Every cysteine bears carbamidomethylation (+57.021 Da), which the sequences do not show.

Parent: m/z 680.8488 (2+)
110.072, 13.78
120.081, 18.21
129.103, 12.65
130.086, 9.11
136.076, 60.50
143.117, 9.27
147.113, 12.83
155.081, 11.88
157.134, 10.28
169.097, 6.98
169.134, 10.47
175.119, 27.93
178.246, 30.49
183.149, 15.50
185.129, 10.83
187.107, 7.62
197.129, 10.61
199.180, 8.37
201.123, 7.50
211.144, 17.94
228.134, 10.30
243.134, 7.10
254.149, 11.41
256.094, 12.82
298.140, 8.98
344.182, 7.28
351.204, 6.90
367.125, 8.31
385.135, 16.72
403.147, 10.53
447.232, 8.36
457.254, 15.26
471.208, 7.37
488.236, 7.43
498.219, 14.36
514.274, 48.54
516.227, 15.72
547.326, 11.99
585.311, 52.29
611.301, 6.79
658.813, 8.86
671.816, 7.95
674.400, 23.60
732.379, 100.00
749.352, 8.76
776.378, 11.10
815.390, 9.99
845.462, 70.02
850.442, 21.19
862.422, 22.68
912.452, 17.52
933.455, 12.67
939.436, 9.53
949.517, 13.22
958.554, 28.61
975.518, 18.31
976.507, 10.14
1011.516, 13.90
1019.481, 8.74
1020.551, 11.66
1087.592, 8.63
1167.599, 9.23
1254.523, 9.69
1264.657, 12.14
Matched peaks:
mz,ion
175.12,y1+
457.25,y4+
514.27,y5+
585.31,y6+
732.38,y7+
845.46,y8+
958.55,y9+
1087.59,y10+
403.15,b4+
516.23,b5+
776.38,b7+
256.09,b3-H2O+
385.14,b4-H2O+
498.22,b5-H2O+
611.30,b6-H2O+
488.24,a5+
155.08,internal GP
243.13,internal EL
344.18,internal TEL
120.08,immonium F
Sequence: N(deam)GTELLFAGPQGR (confidence 99%)
Modified residues: deamidation on N1
Monoisotopic mass: 1359.6783 Da
Precursor mass error: +3.5 ppm
Explained intensity: 46%
Measured neutral mass: 1359.683 Da
Residues whose order the peaks leave open: N1-T3, P10-G12

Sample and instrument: Origin (species): Moorella thermoacetica ATCC 39073. Sample details: strain: ATCC 39073. Protease for the digest: trypsin. Spectra were recorded on Orbitrap Fusion Lumos using HCD fragmentation.